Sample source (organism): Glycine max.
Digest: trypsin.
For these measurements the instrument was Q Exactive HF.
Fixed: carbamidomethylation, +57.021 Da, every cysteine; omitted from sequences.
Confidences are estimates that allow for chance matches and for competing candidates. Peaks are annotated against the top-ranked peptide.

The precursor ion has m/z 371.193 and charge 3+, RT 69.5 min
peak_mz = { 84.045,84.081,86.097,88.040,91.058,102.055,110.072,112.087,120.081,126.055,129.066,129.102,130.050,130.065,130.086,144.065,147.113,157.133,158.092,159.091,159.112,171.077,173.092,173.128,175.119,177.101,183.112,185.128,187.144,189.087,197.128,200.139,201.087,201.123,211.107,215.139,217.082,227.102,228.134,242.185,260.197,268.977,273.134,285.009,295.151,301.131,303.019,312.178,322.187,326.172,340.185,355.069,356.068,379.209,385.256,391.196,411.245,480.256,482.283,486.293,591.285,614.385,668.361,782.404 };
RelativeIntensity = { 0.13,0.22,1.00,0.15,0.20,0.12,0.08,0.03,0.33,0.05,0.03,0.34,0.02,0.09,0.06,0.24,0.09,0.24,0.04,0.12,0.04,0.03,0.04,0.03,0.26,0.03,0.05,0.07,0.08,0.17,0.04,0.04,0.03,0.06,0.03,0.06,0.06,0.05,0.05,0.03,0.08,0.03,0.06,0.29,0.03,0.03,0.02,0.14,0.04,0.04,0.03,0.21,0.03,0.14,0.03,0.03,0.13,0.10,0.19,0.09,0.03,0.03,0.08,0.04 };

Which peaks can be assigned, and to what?
175.119 y1 | 312.178 y2 | 411.245 y3 | 482.283 y4 | 668.361 y5 | 782.404 y6 | 217.082 b2 | 158.092 y1-NH3 | 295.151 y2-NH3 | 326.172 y5-NH3++ | 88.040 a1 | 189.087 a2 | 86.097 imm(L/I) | 110.072 imm(H) | 112.087 imm(R-NH3) | 159.091 imm(W)

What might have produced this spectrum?
DTLNWAVHR (confident)

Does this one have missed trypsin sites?
No.

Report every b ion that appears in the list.
b2.

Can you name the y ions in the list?
y1, y2, y3, y4, y5 and y6.

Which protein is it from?
NADH dehydrogenase [ubiquinone] 1 beta subcomplex subunit 9 (GLYMA_06G007900, I1K725), residues 28 to 36 (not unique: other genes encoding it, 2).